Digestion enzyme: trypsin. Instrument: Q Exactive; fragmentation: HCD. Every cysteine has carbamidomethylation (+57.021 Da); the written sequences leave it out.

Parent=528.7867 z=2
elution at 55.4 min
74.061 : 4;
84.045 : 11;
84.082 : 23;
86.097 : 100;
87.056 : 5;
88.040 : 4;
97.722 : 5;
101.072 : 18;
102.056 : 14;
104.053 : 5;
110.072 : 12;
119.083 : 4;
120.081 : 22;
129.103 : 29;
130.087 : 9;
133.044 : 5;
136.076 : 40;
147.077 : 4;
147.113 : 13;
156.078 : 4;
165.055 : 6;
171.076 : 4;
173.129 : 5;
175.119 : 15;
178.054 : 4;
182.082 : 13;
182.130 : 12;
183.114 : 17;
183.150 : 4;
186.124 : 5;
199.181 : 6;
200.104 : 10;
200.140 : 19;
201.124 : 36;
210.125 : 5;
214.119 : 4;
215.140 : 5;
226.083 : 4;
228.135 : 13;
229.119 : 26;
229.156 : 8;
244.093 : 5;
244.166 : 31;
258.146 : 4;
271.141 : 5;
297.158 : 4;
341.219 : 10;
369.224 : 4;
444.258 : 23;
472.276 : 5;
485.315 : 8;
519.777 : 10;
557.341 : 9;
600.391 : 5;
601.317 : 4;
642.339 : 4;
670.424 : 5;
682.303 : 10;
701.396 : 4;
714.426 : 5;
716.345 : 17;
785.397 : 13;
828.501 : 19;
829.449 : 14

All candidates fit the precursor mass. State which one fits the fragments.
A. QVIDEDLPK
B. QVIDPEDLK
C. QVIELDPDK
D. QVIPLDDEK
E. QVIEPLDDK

A, i.e. QVIDEDLPK. Matched b and y ions by option: 7 for A, 5 for B, 4 for C, 4 for D and 4 for E.

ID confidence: 99%
Explained peaks: 86.097 = immonium L/I; 244.166 = y2+; 129.103 = y1-H2O+; 84.082 = immonium K-NH3; 200.140 = a2+; 101.072 = a1+; 716.345 = y6+; 102.056 = immonium E; 147.113 = y1+; 228.135 = b2+; 84.045 = immonium E-H2O; 682.303 = b6-H2O+; 519.777 = precursor-H2O++; 341.219 = b3+; 130.087 = y1-NH3+; 472.276 = y4+; 210.125 = b2-H2O+; 88.040 = immonium D; 601.317 = y5+